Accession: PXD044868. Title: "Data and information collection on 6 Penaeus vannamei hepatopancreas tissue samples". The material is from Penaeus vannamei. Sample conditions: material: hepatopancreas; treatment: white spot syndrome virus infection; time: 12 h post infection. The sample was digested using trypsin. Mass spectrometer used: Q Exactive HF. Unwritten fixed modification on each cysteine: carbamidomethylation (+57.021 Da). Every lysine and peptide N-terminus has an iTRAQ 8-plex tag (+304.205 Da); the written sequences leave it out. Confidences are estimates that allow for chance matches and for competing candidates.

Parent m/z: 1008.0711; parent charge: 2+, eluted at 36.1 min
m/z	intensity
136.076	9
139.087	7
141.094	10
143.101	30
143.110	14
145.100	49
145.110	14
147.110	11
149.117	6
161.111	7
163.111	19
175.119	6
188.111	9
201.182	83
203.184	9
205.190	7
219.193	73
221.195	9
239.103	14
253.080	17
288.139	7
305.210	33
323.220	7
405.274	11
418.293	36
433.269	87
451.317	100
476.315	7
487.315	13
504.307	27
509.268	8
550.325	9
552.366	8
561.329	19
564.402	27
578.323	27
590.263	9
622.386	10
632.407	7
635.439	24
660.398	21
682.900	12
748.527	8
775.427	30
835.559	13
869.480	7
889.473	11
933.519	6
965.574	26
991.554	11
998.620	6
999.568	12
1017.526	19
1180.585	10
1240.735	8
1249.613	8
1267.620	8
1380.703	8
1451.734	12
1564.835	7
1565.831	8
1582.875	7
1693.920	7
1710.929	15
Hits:
1. QAGVDNQYSLAIK 99%
Modifications: only the fixed ones; Mass error: -1.6 ppm; Cleavages seen: 12 of 12; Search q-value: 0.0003; Organism: Penaeus vannamei; Residues whose order the peaks leave open: none
Marked peaks:
136.076	9	immonium Y
139.087	7	unknown
141.094	10	unknown
143.101	30	unknown
143.110	14	unknown
145.100	49	unknown
145.110	14	unknown
147.110	11	unknown
149.117	6	unknown
161.111	7	unknown
163.111	19	unknown
175.119	6	unknown
188.111	9	unknown
201.182	83	unknown
203.184	9	unknown
205.190	7	unknown
219.193	73	unknown
221.195	9	unknown
239.103	14	unknown
253.080	17	unknown
288.139	7	unknown
305.210	33	tag ion
323.220	7	unknown
405.274	11	a(1)
418.293	36	unknown
433.269	87	b(1)
451.317	100	y(1)
476.315	7	a(2)
487.315	13	unknown
504.307	27	b(2)
509.268	8	unknown
550.325	9	unknown
552.366	8	unknown
561.329	19	b(3)
564.402	27	y(2)
578.323	27	unknown
590.263	9	unknown
622.386	10	unknown
632.407	7	a(4)
635.439	24	y(3)
660.398	21	b(4)
682.900	12	unknown
748.527	8	y(4)
775.427	30	b(5)
835.559	13	y(5)
869.480	7	unknown
889.473	11	b(6)
933.519	6	unknown
965.574	26	unknown
991.554	11	unknown
998.620	6	y(6)
999.568	12	precursor-NH3++
1017.526	19	b(7)
1180.585	10	b(8)
1240.735	8	y(8)
1249.613	8	b(9)-H2O
1267.620	8	b(9)
1380.703	8	b(10)
1451.734	12	b(11)
1564.835	7	b(12)
1565.831	8	y(12)-NH3
1582.875	7	y(12)
1693.920	7	unknown
1710.929	15	unknown